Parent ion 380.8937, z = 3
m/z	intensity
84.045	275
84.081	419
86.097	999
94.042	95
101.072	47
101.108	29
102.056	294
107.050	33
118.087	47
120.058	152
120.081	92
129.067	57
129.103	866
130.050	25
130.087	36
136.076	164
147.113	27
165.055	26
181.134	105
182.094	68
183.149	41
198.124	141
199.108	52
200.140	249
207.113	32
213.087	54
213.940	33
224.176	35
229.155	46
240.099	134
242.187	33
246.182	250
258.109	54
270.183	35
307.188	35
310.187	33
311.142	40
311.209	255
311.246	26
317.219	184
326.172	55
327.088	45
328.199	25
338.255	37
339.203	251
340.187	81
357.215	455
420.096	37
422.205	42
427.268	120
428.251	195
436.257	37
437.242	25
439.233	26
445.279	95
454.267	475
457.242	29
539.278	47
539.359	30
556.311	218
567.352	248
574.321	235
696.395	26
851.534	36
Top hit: KLDPLEQAKV - 99%
Mods: none
Elemental formula: C51H89N13O16
Share of listed intensity explained: 68%
Bond coverage: 8 of 9
Protein match: Nuclear nucleic acid-binding protein C1D (C1D, Q13901)
Residues: 46-55
Neutral mass: 1139.659 Da
Residues whose order the peaks leave open: K1-L2
Assigned peaks:
118.087,y1
246.182,y2
317.219,y3
445.279,y4
574.321,y5
242.187,b2
357.215,b3
454.267,b4
567.352,b5
696.395,b6
229.155,y2-NH3
427.268,y4-H2O
428.251,y4-NH3
556.311,y5-H2O
224.176,b2-H2O
339.203,b3-H2O
340.187,b3-NH3
436.257,b4-H2O
437.242,b4-NH3
101.108,a1
539.359,a5
200.140,AK internal
213.087,DP internal
240.099,EQ-H2O internal
258.109,EQ internal
326.172,LDP internal
328.199,QAK internal
457.242,EQAK internal
84.045,imm(E-H2O)
84.081,imm(K-NH3)
86.097,imm(L/I)
101.072,imm(Q)
102.056,imm(E)

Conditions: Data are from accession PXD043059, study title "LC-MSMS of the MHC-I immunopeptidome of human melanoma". The sample comes from Homo sapiens. Experimental condition: extract: MHC class I immunoprecipitated peptides. Peptides analyzed as is, no protease digest. MS used: orbitrap.